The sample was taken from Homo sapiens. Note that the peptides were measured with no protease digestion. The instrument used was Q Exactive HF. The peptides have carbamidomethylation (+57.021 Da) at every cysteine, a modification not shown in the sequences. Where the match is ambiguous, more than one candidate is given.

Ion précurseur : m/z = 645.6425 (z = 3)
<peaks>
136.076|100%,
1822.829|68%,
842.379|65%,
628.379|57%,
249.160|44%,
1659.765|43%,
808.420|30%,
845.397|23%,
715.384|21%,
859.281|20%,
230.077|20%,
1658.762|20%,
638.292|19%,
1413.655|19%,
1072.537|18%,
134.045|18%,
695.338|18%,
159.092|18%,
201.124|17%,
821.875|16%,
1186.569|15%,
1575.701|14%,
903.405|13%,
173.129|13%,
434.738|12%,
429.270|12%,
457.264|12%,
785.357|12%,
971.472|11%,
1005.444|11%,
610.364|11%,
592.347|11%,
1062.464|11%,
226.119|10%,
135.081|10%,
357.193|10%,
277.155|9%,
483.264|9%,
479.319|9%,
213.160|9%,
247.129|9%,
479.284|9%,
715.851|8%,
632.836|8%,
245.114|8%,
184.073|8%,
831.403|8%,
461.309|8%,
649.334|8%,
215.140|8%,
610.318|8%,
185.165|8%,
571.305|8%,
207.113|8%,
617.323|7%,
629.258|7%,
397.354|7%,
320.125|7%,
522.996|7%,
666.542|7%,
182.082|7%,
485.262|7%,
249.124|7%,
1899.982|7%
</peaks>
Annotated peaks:
* 134.05 = y1 +D
* 247.13 = y2 +L
* 695.34 = y5 +RYE
* 808.42 = y6 +I
* 971.47 = y7 +Y
* 1072.54 = y8 +T
* 1186.57 = y9 +N
* 1658.76 = y13
* 277.16 = b2 +IY
* 649.33 = y10-NH3++
* 249.16 = a2
* 136.08 = Y immonium
Best hit: IYNDDKNTYIRYELD
Match probability: 99%
Calculated monoisotopic mass: 1933.9058 Da
Intensity explained: 28%
Cleavages seen: 8 of 14
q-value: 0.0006
From protein: Splicing factor 3B subunit 1 (SF3B1, O75533)
Protein positions: 1287-1301
Species: Homo sapiens
Observed mass: 1933.906 Da
Order taken from the database: I1-Y2, N3-K6, R11-E13